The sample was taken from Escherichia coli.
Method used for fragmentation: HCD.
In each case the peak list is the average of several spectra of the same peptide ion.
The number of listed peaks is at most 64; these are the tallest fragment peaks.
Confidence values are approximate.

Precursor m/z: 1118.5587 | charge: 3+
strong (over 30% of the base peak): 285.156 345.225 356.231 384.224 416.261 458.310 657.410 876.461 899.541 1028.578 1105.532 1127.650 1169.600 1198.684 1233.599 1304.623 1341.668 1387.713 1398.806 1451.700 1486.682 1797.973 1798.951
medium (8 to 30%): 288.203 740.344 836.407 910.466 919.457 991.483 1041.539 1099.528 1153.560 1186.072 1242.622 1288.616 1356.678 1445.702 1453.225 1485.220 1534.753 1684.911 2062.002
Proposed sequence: (+58.01)-LNVMQNLLTAHPDVQAVFAQNDEM(+15.99)ALGALR (confidence 90%)
Modifications: carboxymethylation on the N-terminus and oxidation on M24
Elemental formula: C144H233N41O47S2
Protein match: Ribose import binding protein RbsB (rbsB, P02925)
Location: 195-224
Residues the ladder does not order: L1-N2, M4-A10, H11-V17, E23-L26, G27-A28, L29-R30
Interpreted peaks: 288.203 [y2] | 416.261 [y4] | 740.344 [b6-18] | 876.461 [y8] | 991.483 [y9] | 1041.539 [y10-64] | 1099.528 [y20^2] | 1105.532 [y10] | 1169.600 [y11-64] | 1233.599 [y11] | 1304.623 [y12] | 1387.713 [y13-64] | 1451.700 [y13] | 1453.225 [y27-64^2] | 1485.220 [y27^2] | 1534.753 [y28^2]